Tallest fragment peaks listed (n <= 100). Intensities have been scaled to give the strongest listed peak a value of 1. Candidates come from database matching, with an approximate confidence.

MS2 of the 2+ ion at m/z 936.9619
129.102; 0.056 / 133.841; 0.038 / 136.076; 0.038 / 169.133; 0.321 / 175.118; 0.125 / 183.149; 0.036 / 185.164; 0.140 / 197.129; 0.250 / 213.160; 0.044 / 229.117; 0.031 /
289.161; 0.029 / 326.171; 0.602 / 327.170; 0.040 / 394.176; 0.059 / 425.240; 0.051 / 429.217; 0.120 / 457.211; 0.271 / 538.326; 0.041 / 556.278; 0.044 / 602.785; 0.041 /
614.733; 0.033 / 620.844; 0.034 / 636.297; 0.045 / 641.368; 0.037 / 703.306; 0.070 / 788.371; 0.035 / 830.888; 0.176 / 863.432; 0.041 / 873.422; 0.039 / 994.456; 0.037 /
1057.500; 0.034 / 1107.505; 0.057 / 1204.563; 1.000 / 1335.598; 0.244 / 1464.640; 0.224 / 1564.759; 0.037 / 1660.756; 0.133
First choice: VLPVEMPFSAVYYSDR
Match confidence: almost certain
PTMs: none; Calculated mass: 1871.9128 Da; Error: -1.9 ppm; Share of listed intensity explained: 83%; Backbone bonds with an ion: 8 of 15; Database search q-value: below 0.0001; From protein: Uncharacterized HTH-type transcriptional regulator YafC (yafC, P30864); Position in protein: 261-276; Taxon: Escherichia coli; Neutral mass: 1871.909 Da; Order not fixed by the main ion series: V1-L2, P3-V4, F8-S9, A10-V11, Y12-D15
Explained peaks:
imm(Y) 136.076
internal-PV-CO 169.133
y1 175.118
a2 185.164
internal-PV 197.129
b2 213.160
internal-VE 229.117
internal-PVE 326.171
internal-PVEM 457.211
b5 538.326
y10 2+ 602.785
y5 703.306
y14 2+ 830.888
y7 873.422
y9 1107.505
y10 1204.563
y11 1335.598
y12 1464.640
y14 1660.756

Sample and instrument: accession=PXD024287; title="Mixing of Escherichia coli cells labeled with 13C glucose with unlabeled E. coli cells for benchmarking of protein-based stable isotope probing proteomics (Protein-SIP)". Sample: Escherichia coli. The sample: strain: K-12; material: cell pellet; medium: M9 minimal medium with glucose. Protease used: trypsin. Tandem mass spectra were obtained on Q Exactive Plus by means of HCD fragmentation.